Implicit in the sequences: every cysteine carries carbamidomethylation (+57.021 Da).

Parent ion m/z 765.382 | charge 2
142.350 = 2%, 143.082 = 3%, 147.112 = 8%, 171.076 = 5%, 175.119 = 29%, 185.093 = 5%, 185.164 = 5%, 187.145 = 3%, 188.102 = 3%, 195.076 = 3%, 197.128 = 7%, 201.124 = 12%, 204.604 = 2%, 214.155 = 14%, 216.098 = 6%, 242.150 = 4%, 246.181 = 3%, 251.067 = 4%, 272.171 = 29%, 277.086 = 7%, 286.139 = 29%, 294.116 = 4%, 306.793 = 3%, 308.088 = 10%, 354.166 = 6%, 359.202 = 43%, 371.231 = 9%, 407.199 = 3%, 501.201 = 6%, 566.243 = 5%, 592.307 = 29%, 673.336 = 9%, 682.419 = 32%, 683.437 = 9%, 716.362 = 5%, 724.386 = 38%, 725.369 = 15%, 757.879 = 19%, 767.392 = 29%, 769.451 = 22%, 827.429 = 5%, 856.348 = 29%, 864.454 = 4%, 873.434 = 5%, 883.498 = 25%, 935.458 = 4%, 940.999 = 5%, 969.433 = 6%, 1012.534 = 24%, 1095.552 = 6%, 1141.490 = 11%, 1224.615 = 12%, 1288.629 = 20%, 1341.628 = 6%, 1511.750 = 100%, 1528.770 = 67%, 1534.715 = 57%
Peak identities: 175.119 (y1 +R), 272.171 (y2 +P), 359.202 (y3 +S), 682.419 (y6 +PLL), 769.451 (y7 +S), 883.498 (y8 +N), 1012.534 (y9 +E), 1288.629 (y11 +EM[Oxidation]), 242.150 (b2 +QL), 1224.615 (y11-CH4SO), 354.166 (b3-NH3), 501.201 (b4-NH3), 214.155 (a2)
Peptide: QLEM[Oxidation]ENSPLLSPR
Certainty: secure, 99%
PTMs: oxidation on M4; Calculated monoisotopic mass: 1528.7555 Da; Explained intensity: 31%; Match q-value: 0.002; Protein's organism: Homo sapiens; Neutral mass: 1528.749 Da; Residues the ladder does not order: Q1-L2, E3-M4, P8-L10

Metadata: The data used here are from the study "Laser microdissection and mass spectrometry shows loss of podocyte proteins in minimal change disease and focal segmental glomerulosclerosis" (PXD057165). Biological source: Homo sapiens. Conditions of this sample: material: kidney glomeruli (laser-microdissected, FFPE biopsy); clinical group: primary focal segmental glomerulosclerosis. The digesting enzyme was trypsin. Acquisition was done on Q Exactive.